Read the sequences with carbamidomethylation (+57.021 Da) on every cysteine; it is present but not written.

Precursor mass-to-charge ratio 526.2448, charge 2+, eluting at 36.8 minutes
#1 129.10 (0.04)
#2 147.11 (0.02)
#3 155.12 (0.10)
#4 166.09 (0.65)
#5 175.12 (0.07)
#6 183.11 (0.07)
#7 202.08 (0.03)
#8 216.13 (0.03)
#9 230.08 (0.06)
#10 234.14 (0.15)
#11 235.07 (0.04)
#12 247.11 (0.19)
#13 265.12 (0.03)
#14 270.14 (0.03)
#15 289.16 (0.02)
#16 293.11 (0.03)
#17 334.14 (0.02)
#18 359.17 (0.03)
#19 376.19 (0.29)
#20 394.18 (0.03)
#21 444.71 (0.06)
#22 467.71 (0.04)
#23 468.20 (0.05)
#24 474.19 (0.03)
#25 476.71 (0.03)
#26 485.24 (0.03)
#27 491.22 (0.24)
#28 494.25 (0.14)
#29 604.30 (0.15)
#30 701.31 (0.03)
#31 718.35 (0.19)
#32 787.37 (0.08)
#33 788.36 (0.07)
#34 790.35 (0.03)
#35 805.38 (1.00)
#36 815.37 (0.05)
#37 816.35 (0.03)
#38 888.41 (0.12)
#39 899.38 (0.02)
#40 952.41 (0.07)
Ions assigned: 805.38 y(7); 376.19 y(3); 491.22 y(4); 247.11 b(2); 718.35 y(6); 604.30 y(5); 494.25 prec-CH4SO++; 888.41 y(8)-CH4SO; 787.37 y(7)-H2O; 183.11 b(2)-CH4SO; 952.41 y(8); 788.36 y(7)-NH3; 175.12 y(1); 444.71 y(8)-CH4SO++; 468.20 y(8)-NH3++; 235.07 int. M[Oxidation]S; 467.71 y(8)-H2O++; 476.71 y(8)++; 202.08 int. SN; 394.18 y(7)-H2O++; 474.19 y(4)-NH3; 701.31 y(6)-NH3; 359.17 y(3)-NH3; 270.14 b(3)-CH4SO; 289.16 y(2); 334.14 b(3)
Assignment: VM[Oxidation]SNLDSNR (confident, 99%)
Modified residues: oxidation on M2 | Calculated monoisotopic mass: 1050.4764 Da | Precursor mass error: -1.3 ppm | Backbone bonds with an ion: 8 of 8 | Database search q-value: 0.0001 | Species: Mus musculus | Neutral mass: 1050.475 Da | Residues whose order the peaks leave open: none

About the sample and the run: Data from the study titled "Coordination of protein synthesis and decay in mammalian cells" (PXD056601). Sample: Mus musculus. Peptides were generated by digestion with trypsin. Tandem mass spectra were obtained on Orbitrap Exploris 480 by means of HCD fragmentation.